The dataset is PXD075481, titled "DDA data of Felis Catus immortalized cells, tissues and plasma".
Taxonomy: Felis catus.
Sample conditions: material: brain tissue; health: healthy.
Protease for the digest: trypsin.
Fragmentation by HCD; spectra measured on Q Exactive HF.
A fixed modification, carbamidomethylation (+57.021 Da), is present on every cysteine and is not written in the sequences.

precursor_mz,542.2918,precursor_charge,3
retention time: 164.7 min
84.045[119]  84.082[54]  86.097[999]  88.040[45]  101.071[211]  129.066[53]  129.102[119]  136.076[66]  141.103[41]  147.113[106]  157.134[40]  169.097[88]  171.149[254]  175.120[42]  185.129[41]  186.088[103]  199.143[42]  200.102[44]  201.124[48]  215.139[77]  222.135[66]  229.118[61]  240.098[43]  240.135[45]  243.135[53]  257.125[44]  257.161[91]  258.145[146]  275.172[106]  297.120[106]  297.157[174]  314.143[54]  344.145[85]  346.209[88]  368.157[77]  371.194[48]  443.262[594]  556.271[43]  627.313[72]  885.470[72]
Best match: LEQGQAIDDLVPAQK (0.99)
Modified residues: none
Chemical formula: C70H117N19O25
Calculated monoisotopic mass: 1623.8468 Da
Precursor error: +4.2 ppm
Source protein: Creatine kinase B-type (CKB, A0ABI7XBY7)
Position in protein: 450-464
Species: Felis catus
Residues whose order the peaks leave open: L1-E2, G4-Q5, D8-V11
Ion assignments: {"86.097": "imm. L/I", "443.262": "y(4)", "101.071": "imm. Q", "297.157": "internal PAQ", "258.145": "y(2)-NH3", "129.102": "y(1)-H2O", "84.045": "imm. E-H2O", "147.113": "y(1)", "275.172": "y(2)", "186.088": "internal QG", "257.161": "y(2)-H2O", "169.097": "internal PA", "346.209": "y(3)", "344.145": "internal IDD", "215.139": "a(2)", "627.313": "b(6)", "885.470": "y(8)", "222.135": "y(4)(2+)", "229.118": "internal ID", "84.082": "imm. K-NH3", "243.135": "b(2)", "371.194": "b(3)", "201.124": "internal ID-CO", "88.040": "imm. D", "200.102": "internal QA", "257.125": "internal GQA", "556.271": "b(5)", "185.129": "internal AI", "141.103": "internal PA-CO", "157.134": "internal AI-CO"}